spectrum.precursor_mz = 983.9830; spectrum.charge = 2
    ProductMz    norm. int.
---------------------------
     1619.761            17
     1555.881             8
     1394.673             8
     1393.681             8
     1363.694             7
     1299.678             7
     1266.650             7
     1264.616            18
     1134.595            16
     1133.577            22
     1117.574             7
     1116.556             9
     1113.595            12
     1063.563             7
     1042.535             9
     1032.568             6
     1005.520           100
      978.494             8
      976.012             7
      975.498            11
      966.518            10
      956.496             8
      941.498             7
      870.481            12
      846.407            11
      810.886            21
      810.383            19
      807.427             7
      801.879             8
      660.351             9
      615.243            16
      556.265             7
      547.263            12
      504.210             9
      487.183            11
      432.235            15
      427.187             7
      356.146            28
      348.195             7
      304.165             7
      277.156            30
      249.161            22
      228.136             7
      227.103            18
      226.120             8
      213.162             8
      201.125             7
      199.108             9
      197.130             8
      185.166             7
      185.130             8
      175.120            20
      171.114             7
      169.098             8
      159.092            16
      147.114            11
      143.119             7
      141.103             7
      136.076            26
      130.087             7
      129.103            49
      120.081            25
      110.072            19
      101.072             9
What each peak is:
y1 +R: 175.120
y3 +AW: 432.235
y4 +D: 547.263
y5 +I: 660.351
y6 +F: 807.427
y8 +PT: 1005.520
y9 +Q: 1133.577
y10 +M: 1264.616
y11 +E: 1393.681
y13 +PE: 1619.761
y13 2+: 810.383
b2 +YL: 277.156
b3 +A: 348.195
y9-NH3: 1116.556
y13-NH3 2+: 801.879
a2: 249.161
AP-CO internal: 141.103
AP internal: 169.098
PT-CO internal: 171.114
LA internal: 185.130
PT internal: 199.108
QP internal: 226.120
PE internal: 227.103
PEE internal: 356.146
APEE internal: 427.187
PEEMQ internal: 615.243
immonium Q: 101.072
immonium F: 120.081
immonium Y: 136.076
immonium W: 159.092
y13 2+ iso1: 810.886
y11 iso1: 1394.673
Best hit: YLAPEEMQPTFIDAWR
ID confidence: 99%
Theoretical neutral mass: 1965.9295 Da | Matched intensity: 63% | Bonds covered: 11 of 15 | Protein match: Radical SAM domain protein (DVU_1432, Q72C52) | Residues: 770-785 | Organism: Nitratidesulfovibrio vulgaris | Residues the ladder does not order: Y1-L2, P4-E5, P9-T10, A14-W15

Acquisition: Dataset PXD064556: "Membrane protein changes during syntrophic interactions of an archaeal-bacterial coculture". The study's record names Nitratidesulfovibrio vulgaris str. Hildenborough and Methanococcus maripaludis S2. The sample: material: whole cells; medium: CCMA medium, anaerobic, 37 °C; time: stationary phase. Enzyme: trypsin. Instrument: Orbitrap Exploris 480; fragmentation: HCD.